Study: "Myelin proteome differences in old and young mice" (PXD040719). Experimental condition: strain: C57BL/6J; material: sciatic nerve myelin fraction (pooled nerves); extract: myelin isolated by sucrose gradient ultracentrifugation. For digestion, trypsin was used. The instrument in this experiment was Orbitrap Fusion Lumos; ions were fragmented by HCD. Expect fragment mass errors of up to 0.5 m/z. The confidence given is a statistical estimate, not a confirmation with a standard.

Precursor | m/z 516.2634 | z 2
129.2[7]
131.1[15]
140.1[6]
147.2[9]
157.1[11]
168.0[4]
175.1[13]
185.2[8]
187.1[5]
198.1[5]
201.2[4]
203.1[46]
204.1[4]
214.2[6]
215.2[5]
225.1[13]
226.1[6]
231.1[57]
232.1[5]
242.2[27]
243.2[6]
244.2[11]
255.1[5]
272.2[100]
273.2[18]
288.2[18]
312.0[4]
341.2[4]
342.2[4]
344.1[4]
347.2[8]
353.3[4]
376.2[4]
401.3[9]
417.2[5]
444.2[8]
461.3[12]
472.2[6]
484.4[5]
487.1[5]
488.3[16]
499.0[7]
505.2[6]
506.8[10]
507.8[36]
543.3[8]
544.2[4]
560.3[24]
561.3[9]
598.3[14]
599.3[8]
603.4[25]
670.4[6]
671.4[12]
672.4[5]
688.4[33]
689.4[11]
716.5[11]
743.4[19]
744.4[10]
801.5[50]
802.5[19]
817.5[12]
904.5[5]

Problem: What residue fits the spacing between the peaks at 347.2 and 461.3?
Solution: That is a gap of 114.1, so it matches asparagine (N) (residue mass 114.0).

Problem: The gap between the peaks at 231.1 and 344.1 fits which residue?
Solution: The difference is 113.0, which corresponds to leucine or isoleucine (L/I), residue mass 113.1.

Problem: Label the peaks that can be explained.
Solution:
y1+ +K	147.2
y2+ +P	244.2
y3+ +C	347.2
y4+ +N	461.3
y5+ +V	560.3
y6+ +Q	688.4
y7+ +I	801.5
y7++	401.3
b2+ +TE	231.1
b3+ +I	344.1
b4+ +Q	472.2
y4-NH3+	444.2
y5-NH3+	543.3
y6-NH3+	671.4
a2+	203.1
y5+ 13C	561.3
y6-NH3+ 13C	672.4
y6+ 13C	689.4
y7+ 13C	802.5

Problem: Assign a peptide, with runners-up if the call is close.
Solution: TEIQVNCPK - secure

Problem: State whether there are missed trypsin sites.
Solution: It has none.